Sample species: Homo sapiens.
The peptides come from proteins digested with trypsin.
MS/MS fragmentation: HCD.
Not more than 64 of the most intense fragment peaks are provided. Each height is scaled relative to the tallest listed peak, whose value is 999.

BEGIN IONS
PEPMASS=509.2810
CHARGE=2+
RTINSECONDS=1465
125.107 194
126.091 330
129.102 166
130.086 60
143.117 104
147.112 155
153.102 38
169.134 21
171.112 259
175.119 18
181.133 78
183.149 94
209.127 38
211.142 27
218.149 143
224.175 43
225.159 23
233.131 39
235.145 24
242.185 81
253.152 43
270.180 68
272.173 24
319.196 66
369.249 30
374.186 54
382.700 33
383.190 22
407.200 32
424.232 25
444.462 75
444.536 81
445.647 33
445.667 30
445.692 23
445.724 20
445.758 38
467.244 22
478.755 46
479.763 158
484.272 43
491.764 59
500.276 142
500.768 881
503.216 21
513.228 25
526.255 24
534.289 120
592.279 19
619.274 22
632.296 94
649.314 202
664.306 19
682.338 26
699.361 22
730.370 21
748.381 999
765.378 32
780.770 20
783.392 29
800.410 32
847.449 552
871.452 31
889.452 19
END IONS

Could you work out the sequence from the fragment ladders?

For precursor m/z 509.2810 and charge 2+: neutral mass 1016.547 Da.

y series, read from the C-terminus, beginning at water plus a proton (19.018):
y1 147.112: +128.094 = K
y2 218.149: +71.037 = A
y3 319.196: +101.047 = T
y5 534.289: +215.093 = a gap, perhaps N + T, or Q + S
y6 649.314: +115.025 = D
y7 748.381: +99.067 = V
y8 847.449: +99.068 = V
From the final y ion to the whole peptide (MH+): 170.11 = a gap, perhaps A + V, or G + L/I

b ladder, read from the N-terminal end, beginning with a proton (1.007):
b? 171.112: +170.105 = a gap, perhaps A + V, or G + L/I
b? 270.180: +99.068 = V
b? 369.249: +99.069 = V
b? 484.272: +115.023 = D
b? 699.361: +215.089 = a gap, perhaps N + T, or Q + S
b? 800.410: +101.049 = T
b? 871.452: +71.042 = A
Subtracting water and the last b ion from MH+: 128.09 = K

Reading, N- to C-terminus: <gap 170.105>VVD<gap 215.089>TAK (unresolved stretches are given as masses).

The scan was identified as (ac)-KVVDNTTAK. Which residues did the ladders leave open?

170.105 = (ac)-K (calculated 170.106)
215.089 = NT (calculated 215.091)
The whole peptide comes to 1016.550 Da, against 1016.547 measured.

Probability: 99%
Ion assignments:
y1-H2O: 129.10
y1-NH3: 130.09
a1: 143.12
y1: 147.11
b1: 171.11
y2: 218.15
a2: 242.19
b2-NH3: 253.15
b2: 270.18
y3: 319.20
b3: 369.25
y8^2: 424.23
b4-NH3: 467.24
b4: 484.27
precursor-H2O^2: 500.28
precursor-NH3^2: 500.77
y5: 534.29
y6: 649.31
b6-NH3: 682.34
b6: 699.36
y7-H2O: 730.37
y7: 748.38
b7-NH3: 783.39
b7: 800.41
y8: 847.45
b8: 871.45